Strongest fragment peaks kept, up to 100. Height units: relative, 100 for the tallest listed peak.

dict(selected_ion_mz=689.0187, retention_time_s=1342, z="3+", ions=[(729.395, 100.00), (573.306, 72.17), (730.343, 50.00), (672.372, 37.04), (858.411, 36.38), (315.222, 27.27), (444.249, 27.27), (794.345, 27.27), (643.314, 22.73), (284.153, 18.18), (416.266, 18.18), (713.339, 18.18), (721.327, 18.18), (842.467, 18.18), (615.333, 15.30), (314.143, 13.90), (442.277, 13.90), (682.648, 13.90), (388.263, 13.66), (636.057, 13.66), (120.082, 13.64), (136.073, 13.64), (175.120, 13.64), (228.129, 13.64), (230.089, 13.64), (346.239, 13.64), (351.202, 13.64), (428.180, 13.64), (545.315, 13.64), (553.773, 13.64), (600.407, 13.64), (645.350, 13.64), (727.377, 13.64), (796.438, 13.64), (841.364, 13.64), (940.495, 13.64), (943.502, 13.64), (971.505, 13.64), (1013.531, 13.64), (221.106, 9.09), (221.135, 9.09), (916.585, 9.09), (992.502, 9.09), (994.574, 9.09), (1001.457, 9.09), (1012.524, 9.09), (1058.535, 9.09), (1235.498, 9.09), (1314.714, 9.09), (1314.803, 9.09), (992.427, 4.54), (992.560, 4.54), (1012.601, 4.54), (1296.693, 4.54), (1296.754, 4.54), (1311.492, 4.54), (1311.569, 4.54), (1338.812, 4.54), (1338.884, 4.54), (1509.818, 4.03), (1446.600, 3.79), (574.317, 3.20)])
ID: [iTRAQ4plex]-GLEEVGLTSLQSGM[Oxidation]DNVR (0.90)
PTMs: an iTRAQ 4-plex tag on the N-terminus and oxidation on M14
Molecular formula: C82[13C]3H145N24[15N]O32S
Precursor error: +3.1 ppm
Intensity explained: 40%
Bonds covered: 8 of 17
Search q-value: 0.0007
Protein's organism: Corchorus olitorius
Neutral mass: 2064.034 Da
Assignments:
b6: 729.395
b4: 573.306
b5: 672.372
y8-CH4SO: 858.411
b2: 315.222
b3: 444.249
y7: 794.345
a3: 416.266
b7: 842.467
y1: 175.120
b9-H2O: 1012.524
y10-CH4SO: 1058.535

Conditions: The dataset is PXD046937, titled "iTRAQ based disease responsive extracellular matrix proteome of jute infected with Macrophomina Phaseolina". The biological material was derived from Corchorus olitorius. The study asks how the extracellular matrix (cell wall) proteome of jute seedlings changes over time after infection with the stem rot fungus Macrophomina phaseolina. An uninfected control and samples taken at 24, 48 and 96 hours post infection were labelled with iTRAQ 4-plex, pooled, split by SCX into eight fractions and analysed by LC-MS/MS, with four biological replicates described. The sample: run type: fraction series; material: seedling extracellular matrix; extract: CaCl2-extracted cell wall proteins; itraq mix: uninfected control (114), Macrophomina phaseolina infected 24 h (115), 48 h (116), 96 h (117); fraction: SCX fraction 4. Peptides were generated by digestion with trypsin. For these measurements the instrument was TripleTOF 6600.